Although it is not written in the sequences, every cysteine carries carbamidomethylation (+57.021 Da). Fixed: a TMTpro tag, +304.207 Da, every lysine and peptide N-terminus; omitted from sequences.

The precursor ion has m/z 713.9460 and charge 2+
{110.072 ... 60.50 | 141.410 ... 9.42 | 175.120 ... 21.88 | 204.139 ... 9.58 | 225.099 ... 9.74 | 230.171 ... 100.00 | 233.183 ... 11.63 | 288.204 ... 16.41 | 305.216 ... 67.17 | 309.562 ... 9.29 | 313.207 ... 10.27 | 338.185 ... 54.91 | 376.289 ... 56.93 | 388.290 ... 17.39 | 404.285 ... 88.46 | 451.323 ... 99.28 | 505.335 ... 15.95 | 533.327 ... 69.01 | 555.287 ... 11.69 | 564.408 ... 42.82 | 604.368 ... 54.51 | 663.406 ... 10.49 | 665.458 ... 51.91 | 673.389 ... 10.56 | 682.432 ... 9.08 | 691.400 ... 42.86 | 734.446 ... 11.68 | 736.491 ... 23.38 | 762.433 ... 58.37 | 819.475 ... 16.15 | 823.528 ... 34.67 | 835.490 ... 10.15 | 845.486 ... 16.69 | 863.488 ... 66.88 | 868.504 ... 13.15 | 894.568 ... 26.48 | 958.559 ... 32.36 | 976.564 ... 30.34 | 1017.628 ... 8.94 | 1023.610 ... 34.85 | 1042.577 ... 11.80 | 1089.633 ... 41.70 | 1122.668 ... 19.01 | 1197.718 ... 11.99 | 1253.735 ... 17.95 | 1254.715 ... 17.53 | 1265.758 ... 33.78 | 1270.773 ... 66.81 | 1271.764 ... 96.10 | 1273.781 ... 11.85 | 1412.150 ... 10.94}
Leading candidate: VEASATLK (very high)
Chemical formula: C51[13C]14H113N11[15N]4O19 | Monoisotopic mass: 1425.8688 Da | Mass error: +6.0 ppm | Matched intensity: 57% | Protein match: Caskin-1 (Caskin1, Q6P9K8) | Precursor neutral mass: 1425.877 Da | Residues whose order the peaks leave open: none
Peak identities: y1 (451.323), b1 (404.285), b2 (533.327), whole tag (305.216), b6 (863.488), b5 (762.433), a1 (376.289), b3 (604.368), y3 (665.458), b4 (691.400), y2 (564.408), y7 (1023.610), y5 (823.528), b7-H2O (958.559), b7 (976.564), y6 (894.568), y4 (736.491), b6-H2O (845.486), a2 (505.335), a5 (734.446), b4-H2O (673.389), a4 (663.406), a6 (835.490)

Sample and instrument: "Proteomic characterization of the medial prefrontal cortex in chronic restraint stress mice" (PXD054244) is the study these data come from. In terms of species, the sample is from Mus musculus. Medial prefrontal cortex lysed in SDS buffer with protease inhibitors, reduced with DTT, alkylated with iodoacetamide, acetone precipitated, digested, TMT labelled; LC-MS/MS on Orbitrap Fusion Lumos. Experimental condition: material: medial prefrontal cortex. The proteins were cleaved with trypsin. MS/MS acquired on Orbitrap Fusion Lumos.